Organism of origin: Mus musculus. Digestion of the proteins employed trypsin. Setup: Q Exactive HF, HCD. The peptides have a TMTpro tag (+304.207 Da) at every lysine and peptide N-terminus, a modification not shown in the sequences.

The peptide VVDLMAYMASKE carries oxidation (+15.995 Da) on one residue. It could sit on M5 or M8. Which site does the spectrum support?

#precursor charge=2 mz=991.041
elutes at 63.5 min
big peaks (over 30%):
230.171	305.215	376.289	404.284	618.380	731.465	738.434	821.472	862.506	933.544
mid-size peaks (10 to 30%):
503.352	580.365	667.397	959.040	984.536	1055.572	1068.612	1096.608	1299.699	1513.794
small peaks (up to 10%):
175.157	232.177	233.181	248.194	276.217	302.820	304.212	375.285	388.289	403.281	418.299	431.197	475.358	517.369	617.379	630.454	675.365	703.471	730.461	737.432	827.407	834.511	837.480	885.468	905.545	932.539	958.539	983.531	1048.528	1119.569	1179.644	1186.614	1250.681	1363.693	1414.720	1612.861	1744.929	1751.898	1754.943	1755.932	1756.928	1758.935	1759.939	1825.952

Localization to M8 is in line with b5 at 862.506, b6 at 933.544 and b7 at 1096.608; localization to M5 is not. The position is M8, as in VVDLMAYM(ox)ASKE.

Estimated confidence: almost certain, 99%
Assigned peaks: 580.365 is y2; 667.397 is y3; 738.434 is y4; 885.468 is y5; 1048.528 is y6; 1119.569 is y7; 1363.693 is y9; 404.284 is b1; 503.352 is b2; 618.380 is b3; 731.465 is b4; 862.506 is b5; 933.544 is b6; 1096.608 is b7; 821.472 is y5-CH4SO; 984.536 is y6-CH4SO; 1055.572 is y7-CH4SO; 1186.614 is y8-CH4SO; 1299.699 is y9-CH4SO; 1414.720 is y10-CH4SO; 1513.794 is y11-CH4SO; 1179.644 is b8-CH4SO; 1250.681 is b9-CH4SO; 376.289 is a1; 475.358 is a2; 703.471 is a4; 834.511 is a5; 905.545 is a6; 1068.612 is a7; 959.040 is prec-CH4SO^2; 431.197 is int DLMA; 305.215 is cleaved tag